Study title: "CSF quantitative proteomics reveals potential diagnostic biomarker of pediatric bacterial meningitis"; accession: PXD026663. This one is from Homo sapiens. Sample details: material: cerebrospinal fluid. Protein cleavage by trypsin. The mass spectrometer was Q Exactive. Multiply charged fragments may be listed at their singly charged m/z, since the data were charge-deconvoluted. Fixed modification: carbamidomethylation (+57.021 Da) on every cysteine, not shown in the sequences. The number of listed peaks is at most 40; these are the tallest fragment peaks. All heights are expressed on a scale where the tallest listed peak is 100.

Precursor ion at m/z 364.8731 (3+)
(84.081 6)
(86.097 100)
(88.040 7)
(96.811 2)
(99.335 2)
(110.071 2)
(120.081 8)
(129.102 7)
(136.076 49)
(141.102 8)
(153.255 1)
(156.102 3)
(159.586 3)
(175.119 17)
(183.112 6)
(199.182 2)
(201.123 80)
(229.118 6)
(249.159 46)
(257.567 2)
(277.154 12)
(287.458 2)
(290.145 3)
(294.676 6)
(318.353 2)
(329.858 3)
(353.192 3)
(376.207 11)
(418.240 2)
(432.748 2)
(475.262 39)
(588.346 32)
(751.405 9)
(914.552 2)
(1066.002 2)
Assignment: DLLYIGKDR (confidence 0.99)
Formula: C49H81N13O15
Calculated monoisotopic mass: 1091.5975 Da
Precursor mass error: -0.0 ppm
Bonds covered: 7 of 8
Protein's organism: Homo sapiens
Neutral mass: 1091.597 Da
Stretches of unproven order: D1-L2
Marked peaks:
- immonium L/I, 86.097
- a2, 201.123
- immonium Y, 136.076
- int. LY-CO, 249.159
- y4, 475.262
- y5, 588.346
- y1, 175.119
- int. LY, 277.154
- y6++, 376.207
- y6, 751.405
- a1, 88.040
- y5++, 294.676
- b2, 229.118
- immonium K-NH3, 84.081
- y2, 290.145
- y7++, 432.748
- y3, 418.240